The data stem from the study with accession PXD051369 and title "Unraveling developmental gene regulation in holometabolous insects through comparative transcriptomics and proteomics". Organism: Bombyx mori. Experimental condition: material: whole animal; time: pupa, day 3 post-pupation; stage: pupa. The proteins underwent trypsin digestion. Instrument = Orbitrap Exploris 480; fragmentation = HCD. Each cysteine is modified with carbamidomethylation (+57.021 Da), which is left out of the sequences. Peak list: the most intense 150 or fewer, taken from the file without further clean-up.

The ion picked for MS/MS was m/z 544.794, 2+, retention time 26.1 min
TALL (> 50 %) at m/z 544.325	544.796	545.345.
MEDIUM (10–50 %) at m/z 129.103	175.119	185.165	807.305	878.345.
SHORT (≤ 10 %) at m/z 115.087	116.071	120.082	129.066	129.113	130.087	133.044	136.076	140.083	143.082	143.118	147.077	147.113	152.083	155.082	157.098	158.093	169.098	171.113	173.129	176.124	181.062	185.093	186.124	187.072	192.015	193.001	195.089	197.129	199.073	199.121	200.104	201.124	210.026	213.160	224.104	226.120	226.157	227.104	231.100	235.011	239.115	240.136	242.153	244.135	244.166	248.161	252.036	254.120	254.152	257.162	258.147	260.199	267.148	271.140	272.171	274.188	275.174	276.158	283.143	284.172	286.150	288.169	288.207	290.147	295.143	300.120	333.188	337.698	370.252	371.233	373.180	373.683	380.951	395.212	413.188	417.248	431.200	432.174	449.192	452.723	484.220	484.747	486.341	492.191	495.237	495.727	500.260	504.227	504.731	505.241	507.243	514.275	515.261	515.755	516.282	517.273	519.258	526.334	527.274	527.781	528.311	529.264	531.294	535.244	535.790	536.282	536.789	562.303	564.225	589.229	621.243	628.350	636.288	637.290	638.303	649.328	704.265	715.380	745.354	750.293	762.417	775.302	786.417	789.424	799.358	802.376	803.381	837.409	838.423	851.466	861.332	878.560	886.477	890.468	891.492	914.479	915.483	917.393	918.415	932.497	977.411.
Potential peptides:
1) (ac)-RQISTSAQR: 80%
Neutral mass: 1087.573 Da
Fragment assignments:
175.119	y1
562.303	y5
649.328	y6
762.417	y7
890.468	y8
199.121	b1
628.350	b5
715.380	b6
786.417	b7
914.479	b8
158.093	y1-NH3
286.150	y2-NH3
886.477	a8
535.790	precursor-H2O²⁺
536.282	precursor-NH3²⁺
544.796	precursor²⁺
129.113	immonium R
176.124	y1 iso1
536.789	precursor-NH3²⁺ iso1
915.483	b8 iso1